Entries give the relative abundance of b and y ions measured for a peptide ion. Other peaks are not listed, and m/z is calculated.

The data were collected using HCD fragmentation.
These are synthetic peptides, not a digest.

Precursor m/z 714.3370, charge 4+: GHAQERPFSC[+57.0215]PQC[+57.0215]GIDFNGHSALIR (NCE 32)
175.12|20 (y1)
195.09|100 (b2)
266.12|23 (b3)
288.20|5 (y2)
340.17|4 (b6^2)
348.71|15 (y6^2)
377.22|6 (y7^2)
394.18|4 (b4)
401.29|6 (y3)
434.24|8 (y8^2)
462.23|2 (b8^2)
465.88|1 (b12^3)
472.32|14 (y4)
505.74|4 (b9^2)
507.78|19 (y9^2)
519.22|1 (b13^3)
523.23|4 (b5)
559.36|42 (y5)
562.28|13 (y15^3)
565.29|14 (y10^2)
585.76|24 (b10^2)
621.83|3 (y11^2)
634.29|3 (b11^2)
650.34|8 (y12^2)
679.33|7 (b6)
698.31|16 (b12^2)
730.36|14 (y13^2)
753.44|28 (y7)
766.00|1 (b20^3)
778.04|2 (y20^3)
778.33|7 (b13^2)
806.84|11 (b14^2)
821.05|1 (y21^3)
842.91|17 (y15^2)
856.38|2 (b23^3)
863.38|6 (b15^2)
863.74|6 (y22^3)
867.48|22 (y8)
887.42|19 (y23^3)
920.90|9 (b16^2)
922.93|2 (y16^2)
923.45|4 (b8)
994.43|3 (b17^2)
1010.48|2 (b9)
1014.55|18 (y9)
1051.45|2 (b18^2)
1079.96|3 (b19^2)
1129.57|24 (y10)
1170.51|8 (b10)
1242.66|3 (y11)
1299.68|7 (y12)
1459.71|6 (y13)

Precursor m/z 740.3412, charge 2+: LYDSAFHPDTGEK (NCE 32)
147.11|14 (y1)
276.16|4 (y2)
277.15|16 (b2)
333.18|4 (y3)
392.18|16 (b3)
392.19|16 (y7^2)
434.22|30 (y4)
479.21|4 (b4)
544.75|11 (y10^2)
549.25|8 (y5)
550.25|5 (b5)
602.27|22 (y11^2)
602.77|5 (b11^2)
646.30|100 (y6)
683.80|17 (y12^2)
783.36|24 (y7)
834.38|15 (b7)
930.43|26 (y8)
931.43|4 (b8)
1001.47|14 (y9)
1046.46|6 (b9)
1088.50|18 (y10)
1203.53|37 (y11)
1204.53|12 (b11)
1333.57|5 (b12)
1366.59|6 (y12)

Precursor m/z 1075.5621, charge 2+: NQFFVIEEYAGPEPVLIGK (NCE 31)
147.11|8 (y1)
204.13|44 (y2)
243.11|100 (b2)
317.22|24 (y3)
390.18|98 (b3)
430.30|32 (y4)
537.25|44 (b4)
626.42|51 (y6)
636.31|32 (b5)
749.40|8 (b6)
852.52|25 (y8)
878.44|4 (b7)
909.54|60 (y9)
980.58|33 (y10)
1007.48|9 (b8)
1143.64|22 (y11)
1272.68|16 (y12)
1401.73|35 (y13)
1514.81|26 (y14)
1613.88|13 (y15)

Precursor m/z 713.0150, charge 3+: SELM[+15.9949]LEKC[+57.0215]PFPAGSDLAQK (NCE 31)
147.11|10 (y1)
217.08|20 (b2)
275.17|5 (y2)
330.17|10 (b3)
331.18|2 (y6^2)
346.21|5 (y3)
443.74|42 (y9^2)
459.29|8 (y4)
477.20|9 (b4)
552.76|5 (b9^2)
574.32|2 (y5)
590.29|5 (b5)
626.29|3 (b10^2)
661.35|4 (y6)
709.86|4 (y13^2)
718.37|24 (y7)
774.38|5 (y14^2)
789.41|21 (y8)
830.92|5 (y15^2)
847.42|3 (b7)
886.46|100 (y9)
904.44|7 (y16^2)
960.98|5 (y17^2)
1007.45|22 (b8)
1033.53|4 (y10)
1130.58|5 (y11)
1251.57|6 (b10)